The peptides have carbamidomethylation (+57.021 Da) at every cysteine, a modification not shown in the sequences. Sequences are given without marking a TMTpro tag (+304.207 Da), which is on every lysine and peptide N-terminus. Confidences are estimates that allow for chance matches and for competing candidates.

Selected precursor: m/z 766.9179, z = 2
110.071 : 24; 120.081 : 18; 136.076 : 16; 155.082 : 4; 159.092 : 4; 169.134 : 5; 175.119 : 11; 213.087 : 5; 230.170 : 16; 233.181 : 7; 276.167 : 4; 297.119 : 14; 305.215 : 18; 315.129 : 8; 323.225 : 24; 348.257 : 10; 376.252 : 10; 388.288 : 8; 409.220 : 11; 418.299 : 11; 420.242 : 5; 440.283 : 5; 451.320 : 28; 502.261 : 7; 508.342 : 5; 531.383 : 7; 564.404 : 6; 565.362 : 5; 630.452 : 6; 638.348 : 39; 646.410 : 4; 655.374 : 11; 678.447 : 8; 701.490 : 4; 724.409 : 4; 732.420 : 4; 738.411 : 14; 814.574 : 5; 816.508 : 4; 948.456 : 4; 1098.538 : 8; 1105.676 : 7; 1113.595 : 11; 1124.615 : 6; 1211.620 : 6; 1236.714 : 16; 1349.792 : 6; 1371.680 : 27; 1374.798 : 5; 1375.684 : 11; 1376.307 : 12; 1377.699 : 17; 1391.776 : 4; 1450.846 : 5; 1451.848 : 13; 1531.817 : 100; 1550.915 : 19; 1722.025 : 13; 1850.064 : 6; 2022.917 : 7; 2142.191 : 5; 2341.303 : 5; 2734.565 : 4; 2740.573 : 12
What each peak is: 175.119 -> y1 +R, 409.220 -> y3 +AY, 1113.595 -> y9, 420.242 -> b1 +D, 646.410 -> b3 +LL, 1124.615 -> b7, 136.076 -> Imm-Y, 305.215 -> cleaved tag
What it could be:
  DLLYSIDAYR	90%
Chemical formula: C64[13C]7H110N14[15N]2O21
Precursor mass error: +0.4 ppm
Observed mass: 1531.821 Da
Order not fixed by the main ion series: Y4-D7, A8-Y9

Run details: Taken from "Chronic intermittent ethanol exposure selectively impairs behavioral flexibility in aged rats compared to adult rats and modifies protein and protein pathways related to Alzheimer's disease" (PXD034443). Sampled organism(s): Rattus norvegicus. The sample: material: hippocampus; time: young adult (8 weeks old at start); tmt mix: ethanol gavage and water gavage rats; fraction: 3. The enzyme used for digestion was trypsin. These spectra were measured on Q Exactive HF.